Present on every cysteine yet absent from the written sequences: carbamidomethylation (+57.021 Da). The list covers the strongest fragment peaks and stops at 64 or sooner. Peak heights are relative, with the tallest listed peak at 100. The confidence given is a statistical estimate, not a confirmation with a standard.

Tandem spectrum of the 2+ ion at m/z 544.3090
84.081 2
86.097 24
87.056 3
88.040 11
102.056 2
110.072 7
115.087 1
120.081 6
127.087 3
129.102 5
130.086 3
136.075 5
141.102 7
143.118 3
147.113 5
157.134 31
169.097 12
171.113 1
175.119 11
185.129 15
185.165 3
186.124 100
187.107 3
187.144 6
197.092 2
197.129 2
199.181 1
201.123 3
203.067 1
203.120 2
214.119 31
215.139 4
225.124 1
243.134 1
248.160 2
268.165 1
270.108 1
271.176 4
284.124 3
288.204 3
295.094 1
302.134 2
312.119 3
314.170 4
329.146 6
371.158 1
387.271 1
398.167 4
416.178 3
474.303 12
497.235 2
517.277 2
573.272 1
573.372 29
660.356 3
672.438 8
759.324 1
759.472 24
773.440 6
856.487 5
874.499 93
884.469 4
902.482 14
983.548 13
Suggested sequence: NVDSVVSVIR
Confidence: 0.99
PTMs: none | Elemental formula: C46H82N14O16 | Share of listed intensity explained: 70% | Bond coverage: 8 of 9 | Stretches of unproven order: N1-V2
Fragment annotation:
imm. L/I 86.097
a1 87.056
imm. D 88.040
int. SV-H2O 169.097
y1 175.119
a2 186.124
int. SV 187.107
b2-NH3 197.092
int. DS 203.067
b2 214.119
y2-NH3 271.176
int. VDS-H2O 284.124
y2 288.204
int. VDS 302.134
b3-NH3 312.119
b3 329.146
y3 387.271
b4-H2O 398.167
b4 416.178
y4 474.303
b5-H2O 497.235
y5 573.372
y6 672.438
y7 759.472
y8-H2O 856.487
y8 874.499

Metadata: The origin of the sample is Arabidopsis thaliana. Sample details: strain: Col-0; material: root; treatment: biotin 150 µM, 1 h; extract: streptavidin pull-down of biotinylated proteins. Enzyme: trypsin. The mass spectrometer was Q Exactive HF. Processing: isotope clusters collapsed and converted to charge 1; other peaks left as measured.